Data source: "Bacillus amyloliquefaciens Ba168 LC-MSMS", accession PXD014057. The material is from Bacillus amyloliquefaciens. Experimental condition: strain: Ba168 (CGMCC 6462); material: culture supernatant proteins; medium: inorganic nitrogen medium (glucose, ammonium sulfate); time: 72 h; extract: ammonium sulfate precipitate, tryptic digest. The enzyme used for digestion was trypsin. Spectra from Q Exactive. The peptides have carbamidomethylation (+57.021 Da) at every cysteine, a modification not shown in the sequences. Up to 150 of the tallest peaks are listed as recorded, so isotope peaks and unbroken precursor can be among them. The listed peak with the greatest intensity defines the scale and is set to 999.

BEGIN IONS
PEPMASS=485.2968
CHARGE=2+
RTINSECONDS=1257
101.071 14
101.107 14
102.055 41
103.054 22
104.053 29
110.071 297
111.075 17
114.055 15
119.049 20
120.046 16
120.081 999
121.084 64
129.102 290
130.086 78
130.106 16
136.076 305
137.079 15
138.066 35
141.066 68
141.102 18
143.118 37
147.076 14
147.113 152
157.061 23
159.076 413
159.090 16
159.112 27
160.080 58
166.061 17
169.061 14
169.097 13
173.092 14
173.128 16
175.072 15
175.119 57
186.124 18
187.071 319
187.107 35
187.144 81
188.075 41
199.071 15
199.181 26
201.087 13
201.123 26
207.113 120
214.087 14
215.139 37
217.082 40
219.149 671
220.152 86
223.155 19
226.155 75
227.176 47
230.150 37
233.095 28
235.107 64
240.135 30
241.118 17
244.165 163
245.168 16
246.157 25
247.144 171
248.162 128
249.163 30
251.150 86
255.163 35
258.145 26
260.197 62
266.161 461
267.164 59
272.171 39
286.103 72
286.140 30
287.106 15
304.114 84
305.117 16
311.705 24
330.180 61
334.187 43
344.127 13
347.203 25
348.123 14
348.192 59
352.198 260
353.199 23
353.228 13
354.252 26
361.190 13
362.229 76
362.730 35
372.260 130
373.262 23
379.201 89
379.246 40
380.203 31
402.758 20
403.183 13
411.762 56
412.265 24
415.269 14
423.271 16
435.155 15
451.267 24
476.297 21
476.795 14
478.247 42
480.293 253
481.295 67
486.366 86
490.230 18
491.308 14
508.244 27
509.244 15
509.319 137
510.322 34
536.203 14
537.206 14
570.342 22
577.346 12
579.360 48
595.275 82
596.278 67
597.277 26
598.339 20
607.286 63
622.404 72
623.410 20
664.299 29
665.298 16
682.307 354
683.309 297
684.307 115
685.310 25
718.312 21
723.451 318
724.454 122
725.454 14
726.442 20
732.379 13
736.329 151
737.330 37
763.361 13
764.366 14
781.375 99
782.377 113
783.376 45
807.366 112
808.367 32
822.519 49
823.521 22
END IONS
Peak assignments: K immonium = 101.107, H immonium = 110.071, H immonium 13C = 111.075, F immonium = 120.081, F immonium 13C = 121.084, y1-18 = 129.102, y1-17 = 130.086, y1-18 13C = 130.106, y1 = 147.113, a2 = 219.149, a2 13C = 220.152, y2-18 = 226.155, y2 = 244.165, y2 13C = 245.168, b2 = 247.144, y4(2+) = 255.163, y5(2+) = 311.705, b3-18 = 330.180, internal TLH-18 = 334.187, b3 = 348.192, internal TLH = 352.198, internal TLH 13C = 353.199, y6-18(2+) = 353.228, y3-18 = 354.252, y6(2+) = 362.229, y6(2+) 13C = 362.730, y3 = 372.260, y3 13C = 373.262, internal LHK = 379.246, y7-18(2+) = 402.758, y7(2+) = 411.762, y7(2+) 13C = 412.265, internal VTLH = 451.267, precursor-18(2+) = 476.297, precursor-18(2+) 13C = 476.795, internal TLHK = 480.293, internal TLHK 13C = 481.295, y4-18 = 491.308, y4 = 509.319, y4 13C = 510.322, a5 = 570.342, b5 = 598.339, y5 = 622.404, y5 13C = 623.410, y6 = 723.451, y6 13C = 724.454, y6 13C2 = 725.454, y7 = 822.519, y7 13C = 823.521
Match: FVTLHKPK
How sure: almost certain
Chemical formula: C47H76N12O10
Mass error: -1.7 ppm
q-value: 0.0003
Measured neutral mass: 968.579 Da
Probable second peptide in the scan: DAVSSEMTK, charge 2, m/z 484.22; its peaks: b2 = 187.071, y2 = 248.162, b3 = 286.140, y3 = 379.201, y4 = 508.244, y5 = 595.275, y6 = 682.307, y7 = 781.375